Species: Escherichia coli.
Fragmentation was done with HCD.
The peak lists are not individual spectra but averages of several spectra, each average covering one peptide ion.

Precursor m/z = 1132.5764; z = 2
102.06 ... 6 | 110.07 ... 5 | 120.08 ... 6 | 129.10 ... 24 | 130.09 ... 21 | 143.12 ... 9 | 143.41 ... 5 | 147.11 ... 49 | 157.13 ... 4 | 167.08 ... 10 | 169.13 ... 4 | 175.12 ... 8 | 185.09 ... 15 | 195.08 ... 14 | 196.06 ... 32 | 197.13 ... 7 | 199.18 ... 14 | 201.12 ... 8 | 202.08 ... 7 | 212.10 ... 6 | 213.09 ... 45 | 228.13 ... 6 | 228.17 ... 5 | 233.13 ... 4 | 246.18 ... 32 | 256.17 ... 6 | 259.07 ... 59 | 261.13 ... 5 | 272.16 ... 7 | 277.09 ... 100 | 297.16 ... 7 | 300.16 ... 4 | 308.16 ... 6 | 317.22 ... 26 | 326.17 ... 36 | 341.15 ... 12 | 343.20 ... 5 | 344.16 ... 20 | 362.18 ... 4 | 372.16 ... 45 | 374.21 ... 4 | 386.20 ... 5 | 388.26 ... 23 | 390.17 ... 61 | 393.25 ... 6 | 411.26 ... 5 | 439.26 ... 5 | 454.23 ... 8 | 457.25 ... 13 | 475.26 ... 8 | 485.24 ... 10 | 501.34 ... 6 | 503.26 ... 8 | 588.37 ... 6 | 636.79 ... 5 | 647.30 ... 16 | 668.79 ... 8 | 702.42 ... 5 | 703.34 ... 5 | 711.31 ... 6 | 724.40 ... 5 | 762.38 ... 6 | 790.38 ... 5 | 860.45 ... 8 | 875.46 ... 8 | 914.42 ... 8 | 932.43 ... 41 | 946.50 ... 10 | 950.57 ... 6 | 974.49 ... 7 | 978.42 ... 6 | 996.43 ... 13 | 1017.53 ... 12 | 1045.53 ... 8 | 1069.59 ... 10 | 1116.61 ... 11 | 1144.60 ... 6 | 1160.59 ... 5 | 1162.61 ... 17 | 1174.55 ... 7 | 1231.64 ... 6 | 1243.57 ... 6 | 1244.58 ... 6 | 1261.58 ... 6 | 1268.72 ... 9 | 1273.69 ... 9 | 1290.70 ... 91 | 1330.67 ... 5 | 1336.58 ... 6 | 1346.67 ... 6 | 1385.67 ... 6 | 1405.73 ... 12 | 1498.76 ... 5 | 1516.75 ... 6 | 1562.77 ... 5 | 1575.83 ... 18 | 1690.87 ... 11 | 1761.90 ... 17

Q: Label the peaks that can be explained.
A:
| m/z | ion |
|---|---|
| 147.11 | y1 +K |
| 246.18 | y2 +V |
| 317.22 | y3 +A |
| 388.26 | y4 +A |
| 501.34 | y5 +L |
| 588.37 | y6 +S |
| 702.42 | y7 +N |
| 1268.72 | y12 |
| 1405.73 | y13 +D[+21.9819] |
| 1575.83 | y15 +GI |
| 1690.87 | y16 +D |
| 1761.90 | y17 +A |
| 277.09 | b2 +EM[+15.9949] |
| 390.17 | b3 +L |
| 503.26 | b4 +I |
| 996.43 | b9 |
| 1336.58 | b12 +PNE |
| 129.10 | y1-H2O |
| 130.09 | y1-NH3 |
| 228.17 | y2-H2O |
| 213.09 | b2-CH4SO |
| 259.07 | b2-H2O |
| 326.17 | b3-CH4SO |
| 372.16 | b3-H2O |
| 439.26 | b4-CH4SO |
| 485.24 | b4-H2O |
| 932.43 | b9-CH4SO |
| 978.42 | b9-H2O |
| 1385.67 | b13-CH4SO |
| 1498.76 | b14-CH4SO |
| 102.06 | a1 |
| 362.18 | a3 |
| 475.26 | a4 |
| 201.12 | internal SL |
| 202.08 | internal NS |
| 212.10 | internal PN |
| 228.13 | internal LN |
| 233.13 | internal M[+15.9949]L-CO |
| 256.17 | internal LAA |
| 261.13 | internal M[+15.9949]L |
| 272.16 | internal SLA |
| 300.16 | internal IAD |
| 341.15 | internal PNE |
| 343.20 | internal SLAA |
| 374.21 | internal M[+15.9949]LI |
| 386.20 | internal NSLA |
| 454.23 | internal PNEL |

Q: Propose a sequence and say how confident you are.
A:
1) EM[+15.9949]LIADGIDPNELLNSLAAVK, carrying a sodium ion in place of a proton (+21.982 Da) at an undetermined site	near certain, 99%

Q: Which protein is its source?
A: DNA-binding protein H-NS (hns, P0ACF8), residues 63 to 83.

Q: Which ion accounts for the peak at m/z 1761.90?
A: m/z 1761.90: y17, the last 17 residues (ADGIDPNELLNSLAAVK), charge 1+.

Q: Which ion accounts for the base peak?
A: m/z 277.09 corresponds to b2, i.e. the first 2 residues (EM), charge 1+.

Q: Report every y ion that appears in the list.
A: y1, y2, y3, y4, y5, y6, y7, y12, y13, y15, y16 and y17.